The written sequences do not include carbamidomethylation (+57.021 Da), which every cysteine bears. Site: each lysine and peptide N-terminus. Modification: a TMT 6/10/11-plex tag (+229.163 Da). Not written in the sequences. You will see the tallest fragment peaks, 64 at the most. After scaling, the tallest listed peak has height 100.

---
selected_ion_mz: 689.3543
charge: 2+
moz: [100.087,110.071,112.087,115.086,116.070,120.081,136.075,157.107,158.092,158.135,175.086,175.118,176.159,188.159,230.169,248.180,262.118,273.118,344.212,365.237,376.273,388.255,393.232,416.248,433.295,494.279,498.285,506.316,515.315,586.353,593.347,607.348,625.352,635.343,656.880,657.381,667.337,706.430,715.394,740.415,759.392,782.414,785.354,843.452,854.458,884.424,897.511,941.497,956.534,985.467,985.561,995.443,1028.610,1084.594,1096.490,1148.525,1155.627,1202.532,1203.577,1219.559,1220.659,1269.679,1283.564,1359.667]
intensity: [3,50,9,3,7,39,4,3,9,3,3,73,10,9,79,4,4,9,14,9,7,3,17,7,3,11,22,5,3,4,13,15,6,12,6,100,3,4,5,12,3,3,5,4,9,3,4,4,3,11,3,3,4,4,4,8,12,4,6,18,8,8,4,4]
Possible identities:
* YTVFNSFDR - near certain
Chemical formula: C61[13C]4H93N14[15N]O18 | Error: +0.9 ppm | Intensity explained: 44% | Backbone bonds with an ion: 7 of 8
Interpreted peaks:
mz,ion
112.09,imm(R-NH3)
120.08,imm(F)
136.08,imm(Y)
157.11,y(1)-H2O
158.09,y(1)-NH3
175.12,y(1)
230.17,whole tag
273.12,y(2)-NH3
365.24,a(1)
393.23,b(1)
494.28,b(2)
593.35,b(3)
740.42,b(4)
785.35,y(6)
854.46,b(5)
884.42,y(7)
941.50,b(6)
985.47,y(8)
1203.58,b(8)

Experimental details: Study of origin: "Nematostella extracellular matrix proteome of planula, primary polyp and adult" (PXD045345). Sampled organism(s): Nematostella vectensis. Sample details: material: decellularized mesoglea (extracellular matrix). Enzyme used for proteolysis: trypsin. Data were collected on Q Exactive.